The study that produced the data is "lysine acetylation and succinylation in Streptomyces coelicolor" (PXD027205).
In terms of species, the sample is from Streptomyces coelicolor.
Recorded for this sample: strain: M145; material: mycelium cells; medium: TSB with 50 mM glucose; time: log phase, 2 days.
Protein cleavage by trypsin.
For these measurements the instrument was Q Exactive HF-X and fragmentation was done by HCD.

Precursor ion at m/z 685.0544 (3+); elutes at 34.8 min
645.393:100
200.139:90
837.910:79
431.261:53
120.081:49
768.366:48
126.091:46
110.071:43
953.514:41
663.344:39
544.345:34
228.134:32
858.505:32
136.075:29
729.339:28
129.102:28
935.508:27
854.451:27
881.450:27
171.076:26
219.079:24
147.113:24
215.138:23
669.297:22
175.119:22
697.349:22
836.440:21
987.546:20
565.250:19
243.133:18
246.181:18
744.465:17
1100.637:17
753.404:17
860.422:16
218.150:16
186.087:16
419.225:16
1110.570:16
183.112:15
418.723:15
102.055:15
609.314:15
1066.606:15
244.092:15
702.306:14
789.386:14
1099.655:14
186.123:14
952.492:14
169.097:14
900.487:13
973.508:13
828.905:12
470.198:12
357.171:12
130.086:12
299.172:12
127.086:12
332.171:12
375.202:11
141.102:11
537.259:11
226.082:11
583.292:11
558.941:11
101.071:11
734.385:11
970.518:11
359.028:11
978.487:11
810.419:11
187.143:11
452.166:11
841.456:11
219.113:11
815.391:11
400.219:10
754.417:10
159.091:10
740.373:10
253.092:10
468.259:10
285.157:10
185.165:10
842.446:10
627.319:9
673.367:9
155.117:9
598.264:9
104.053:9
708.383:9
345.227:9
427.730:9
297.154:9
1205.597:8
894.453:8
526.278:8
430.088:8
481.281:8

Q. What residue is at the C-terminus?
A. Lysine, K.

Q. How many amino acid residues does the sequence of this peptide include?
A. A total of 18 residues.

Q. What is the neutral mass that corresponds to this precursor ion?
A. It comes to 2052.141 Da, via (m/z − 1.00728) × 3.

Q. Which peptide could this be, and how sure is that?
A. NLFAHK(+42.01)TVLENVTLGQVK
Estimated confidence: very high, 99%

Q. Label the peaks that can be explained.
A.
* 101.071 = immonium Q
* 102.055 = immonium E
* 110.071 = immonium H
* 120.081 = immonium F
* 126.091 = immonium K(ac)-NH3
* 129.102 = y1-H2O
* 130.086 = y1-NH3
* 147.113 = y1
* 200.139 = a2
* 228.134 = b2
* 246.181 = y2
* 285.157 = internal GQV
* 299.172 = internal LGQ
* 375.202 = b3
* 400.219 = internal TLGQ
* 418.723 = b7-H2O^2
* 419.225 = b7-H2O^2 iso1
* 427.730 = b7^2
* 431.261 = y4
* 468.259 = b8-H2O^2
* 526.278 = internal FAHK(+42.01)
* 544.345 = y5
* 583.292 = b5
* 645.393 = y6
* 744.465 = y7
* 753.404 = b6
* 836.440 = b7-H2O
* 854.451 = b7
* 858.505 = y8
* 935.508 = b8-H2O
* 953.514 = b8
* 970.518 = y9-NH3
* 987.546 = y9
* 1066.606 = b9
* 1100.637 = y10

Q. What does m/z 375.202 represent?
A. m/z 375.202 is labelled b3, which refers to the first 3 residues (NLF), charge 1+.

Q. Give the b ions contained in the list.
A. b2, b3, b5, b6, b7, b8 and b9.